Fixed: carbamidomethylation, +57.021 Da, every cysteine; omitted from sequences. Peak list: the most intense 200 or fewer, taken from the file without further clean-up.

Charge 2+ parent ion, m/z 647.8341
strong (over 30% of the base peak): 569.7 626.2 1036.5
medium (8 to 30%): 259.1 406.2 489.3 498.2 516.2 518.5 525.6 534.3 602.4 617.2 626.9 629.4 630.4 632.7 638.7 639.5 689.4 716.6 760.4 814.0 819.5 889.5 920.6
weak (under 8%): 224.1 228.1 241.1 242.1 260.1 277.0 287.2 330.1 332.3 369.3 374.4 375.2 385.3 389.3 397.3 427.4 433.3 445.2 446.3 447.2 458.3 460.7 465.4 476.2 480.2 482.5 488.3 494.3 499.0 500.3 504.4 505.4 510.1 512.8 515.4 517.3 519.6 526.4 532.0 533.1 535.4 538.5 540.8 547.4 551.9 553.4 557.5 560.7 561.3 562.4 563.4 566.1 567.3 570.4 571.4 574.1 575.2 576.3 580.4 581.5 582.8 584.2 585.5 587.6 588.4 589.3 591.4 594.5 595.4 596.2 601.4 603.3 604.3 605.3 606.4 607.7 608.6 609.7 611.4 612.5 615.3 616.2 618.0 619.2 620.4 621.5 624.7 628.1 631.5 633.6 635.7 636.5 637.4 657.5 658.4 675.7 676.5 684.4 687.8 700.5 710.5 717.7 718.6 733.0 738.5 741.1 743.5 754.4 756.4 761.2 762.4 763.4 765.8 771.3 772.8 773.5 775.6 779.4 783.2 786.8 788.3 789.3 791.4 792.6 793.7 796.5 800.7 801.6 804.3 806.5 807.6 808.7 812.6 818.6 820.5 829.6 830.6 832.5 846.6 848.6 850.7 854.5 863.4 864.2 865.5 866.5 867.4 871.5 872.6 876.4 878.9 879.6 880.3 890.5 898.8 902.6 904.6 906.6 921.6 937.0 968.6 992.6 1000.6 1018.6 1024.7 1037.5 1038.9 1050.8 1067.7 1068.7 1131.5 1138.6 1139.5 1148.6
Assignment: SK[Carbamyl]FEASIDNLK (prob. 85%)
Modified residues: carbamylation on K2
Theoretical neutral mass: 1293.6565 Da
Explained intensity: 24%
Cleavages seen: 7 of 10
Species: Bacillus subtilis
Stretches of unproven order: S1-K2, D8-L10
Fragment ions:
- y4, 489.3
- y5, 602.4
- y6, 689.4
- y7, 760.4
- y8, 889.5
- y9, 1036.5
- b2, 259.1
- b3, 406.2
- b7, 806.5
- b10, 1148.6
- y8-18, 871.5
- b3-17, 389.3
- b5-17, 589.3
- b10-17, 1131.5
- b9^2 or y9^2, 518.5
- p-18^2, 638.7
- y5 13C, 603.3
- b7 13C, 807.6
- y8-18 13C, 872.6
- y8 13C, 890.5
- y9 13C, 1037.5

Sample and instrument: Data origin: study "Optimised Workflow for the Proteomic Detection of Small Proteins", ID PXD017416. The sample was obtained from Bacillus subtilis subsp. subtilis str. 168. The sample: strain: 168 trp+; material: cells; extract: Lys-C digest; method: LTQ Orbitrap Elite, CID. Fragmentation used: CID. MS2 resolution: low (0.5 m/z tolerance).